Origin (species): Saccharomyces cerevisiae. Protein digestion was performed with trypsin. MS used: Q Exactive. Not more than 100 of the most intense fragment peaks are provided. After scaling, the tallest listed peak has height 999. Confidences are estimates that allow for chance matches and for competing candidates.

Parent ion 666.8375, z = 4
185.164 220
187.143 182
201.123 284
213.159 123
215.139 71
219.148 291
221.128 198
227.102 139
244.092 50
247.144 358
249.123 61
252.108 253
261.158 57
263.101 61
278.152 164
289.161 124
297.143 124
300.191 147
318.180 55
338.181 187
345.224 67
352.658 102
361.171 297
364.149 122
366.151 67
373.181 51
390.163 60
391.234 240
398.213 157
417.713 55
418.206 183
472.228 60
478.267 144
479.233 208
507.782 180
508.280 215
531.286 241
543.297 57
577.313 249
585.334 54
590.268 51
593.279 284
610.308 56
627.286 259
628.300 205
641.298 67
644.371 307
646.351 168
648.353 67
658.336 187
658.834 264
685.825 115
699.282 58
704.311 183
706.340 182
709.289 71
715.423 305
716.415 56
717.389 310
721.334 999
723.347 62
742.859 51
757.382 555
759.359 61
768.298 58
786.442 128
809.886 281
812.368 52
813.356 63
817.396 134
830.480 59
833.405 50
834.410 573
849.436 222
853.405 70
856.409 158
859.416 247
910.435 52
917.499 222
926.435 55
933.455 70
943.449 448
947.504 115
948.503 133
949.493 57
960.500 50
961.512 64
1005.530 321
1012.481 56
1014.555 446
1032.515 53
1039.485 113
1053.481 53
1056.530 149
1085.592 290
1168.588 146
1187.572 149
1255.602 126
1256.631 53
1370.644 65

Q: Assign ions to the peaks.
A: y3 +NHK at 398.213 | y5 +HI at 648.353 | y7 +SN at 849.436 | y8 +V at 948.503 | y9 +G at 1005.530 | y10 +Y at 1168.588 | y11 +S at 1255.602 | y12 +D at 1370.644 | y12²⁺ at 685.825 | y13²⁺ +F at 759.359 | y14²⁺ +T at 809.886 | y15²⁺ +V at 859.416 | b2 +NH at 252.108 | b3 +N at 366.151 | b4 +L at 479.233 | b5 +N at 593.279 | b5²⁺ at 297.143 | b6 +Q at 721.334 | b6²⁺ at 361.171 | b7 +I at 834.410 | b7²⁺ at 417.713 | b8 +I at 947.504 | b6-NH3 at 704.311 | b6-NH3²⁺ at 352.658 | b7-NH3 at 817.396 | b17-NH3²⁺ at 943.449 | TFD internal at 364.149

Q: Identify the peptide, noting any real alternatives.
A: NHNLNQIIVTFDSYGVSNHINHK, 99%
Apparently also in the isolation window: KSEDFVFGESSAALLENR (3+, m/z 667.00): y2 at 289.161 | y3 at 418.206 | y4 at 531.286 | y5 at 644.371 | b6 at 706.340 | y7 at 786.442 | b7 at 853.405 | b8 at 910.435